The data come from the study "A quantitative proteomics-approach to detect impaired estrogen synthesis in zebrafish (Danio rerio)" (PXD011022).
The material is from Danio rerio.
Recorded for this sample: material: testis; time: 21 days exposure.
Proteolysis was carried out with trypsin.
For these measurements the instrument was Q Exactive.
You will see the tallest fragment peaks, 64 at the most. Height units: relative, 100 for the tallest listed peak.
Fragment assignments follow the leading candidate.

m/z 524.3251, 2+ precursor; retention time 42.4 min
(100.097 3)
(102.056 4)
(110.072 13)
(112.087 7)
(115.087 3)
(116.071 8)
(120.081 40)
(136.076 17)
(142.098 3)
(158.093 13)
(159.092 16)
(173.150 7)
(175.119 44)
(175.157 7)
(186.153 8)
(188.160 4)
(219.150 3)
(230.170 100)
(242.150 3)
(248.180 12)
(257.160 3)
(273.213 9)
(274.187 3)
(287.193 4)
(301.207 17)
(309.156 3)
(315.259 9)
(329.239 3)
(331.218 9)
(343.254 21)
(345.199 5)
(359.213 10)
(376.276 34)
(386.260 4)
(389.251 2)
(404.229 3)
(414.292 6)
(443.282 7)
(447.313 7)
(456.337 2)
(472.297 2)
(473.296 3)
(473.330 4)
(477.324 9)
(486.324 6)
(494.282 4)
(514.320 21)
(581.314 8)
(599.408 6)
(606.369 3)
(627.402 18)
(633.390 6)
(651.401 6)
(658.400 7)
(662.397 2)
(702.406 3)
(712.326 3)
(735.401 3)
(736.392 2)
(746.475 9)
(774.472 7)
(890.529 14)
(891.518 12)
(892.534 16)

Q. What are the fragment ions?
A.
m/z 175.12: y1
m/z 274.19: y2
m/z 662.40: y6
m/z 287.19: b1
m/z 386.26: b2
m/z 443.28: b3
m/z 514.32: b4
m/z 627.40: b5
m/z 774.47: b6
m/z 158.09: y1-NH3
m/z 257.16: y2-NH3
m/z 404.23: y3-NH3
m/z 486.32: a4
m/z 599.41: a5
m/z 746.48: a6
m/z 242.15: internal-GAL
m/z 112.09: immonium R-NH3
m/z 120.08: immonium F
m/z 230.17: intact tag

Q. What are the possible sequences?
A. (+229.16)-GVGALFVR
Reliability: high

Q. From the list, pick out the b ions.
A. b1, b2, b3, b4, b5 and b6.